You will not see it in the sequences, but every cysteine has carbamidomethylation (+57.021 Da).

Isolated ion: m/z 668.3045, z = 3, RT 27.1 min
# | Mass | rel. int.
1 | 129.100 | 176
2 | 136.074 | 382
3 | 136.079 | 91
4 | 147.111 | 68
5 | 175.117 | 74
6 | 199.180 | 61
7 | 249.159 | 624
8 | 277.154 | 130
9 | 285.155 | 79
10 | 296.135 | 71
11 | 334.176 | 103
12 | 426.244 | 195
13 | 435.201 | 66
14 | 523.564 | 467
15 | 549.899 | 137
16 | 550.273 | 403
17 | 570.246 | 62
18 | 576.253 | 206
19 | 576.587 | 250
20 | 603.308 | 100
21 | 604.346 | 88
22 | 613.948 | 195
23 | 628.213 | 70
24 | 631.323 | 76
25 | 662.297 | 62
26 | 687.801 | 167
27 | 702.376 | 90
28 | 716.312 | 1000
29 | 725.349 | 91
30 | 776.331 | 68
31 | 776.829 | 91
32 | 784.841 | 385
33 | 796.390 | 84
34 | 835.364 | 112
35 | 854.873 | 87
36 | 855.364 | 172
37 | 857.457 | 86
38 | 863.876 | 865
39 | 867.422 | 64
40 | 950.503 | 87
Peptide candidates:
1. YIGTHGCDTNAACRPGPR 90%
Molecular formula: C81H127N29O27S2
Precursor mass error: +1.0 ppm
From protein: Nidogen-1 (NID1, P14543)
Protein positions: 673-690
Order not fixed by the main ion series: C7-D8, T9-R14, P15-P17
Interpreted peaks: {"Imm-Y": 136.074, "y(1)": 175.117, "a(2)": 249.159, "b(2)": 277.154, "internal-GTH": 296.135, "b(3)": 334.176, "y(4)": 426.244, "y(10)(2+)": 550.273, "y(16)(3+)": 576.253, "y(16)(3+)+i": 576.587, "y(17)(3+)": 613.948, "prec-18(3+)": 662.297, "y(12)(2+)": 687.801, "y(13)(2+)": 716.312, "y(6)-17": 725.349, "y(14)-17(2+)": 776.331, "y(14)-17(2+)+i": 776.829, "y(14)(2+)": 784.841, "y(7)-17": 796.390, "y(15)(2+)": 835.364, "y(16)-18(2+)": 854.873, "y(16)-17(2+)": 855.364, "y(16)(2+)": 863.876, "y(8)-17": 867.422}

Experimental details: Taxonomy: Homo sapiens. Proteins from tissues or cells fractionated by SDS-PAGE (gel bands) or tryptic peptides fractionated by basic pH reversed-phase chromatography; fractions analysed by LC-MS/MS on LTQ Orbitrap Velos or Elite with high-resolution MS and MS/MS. The experiment used HCD for fragmentation.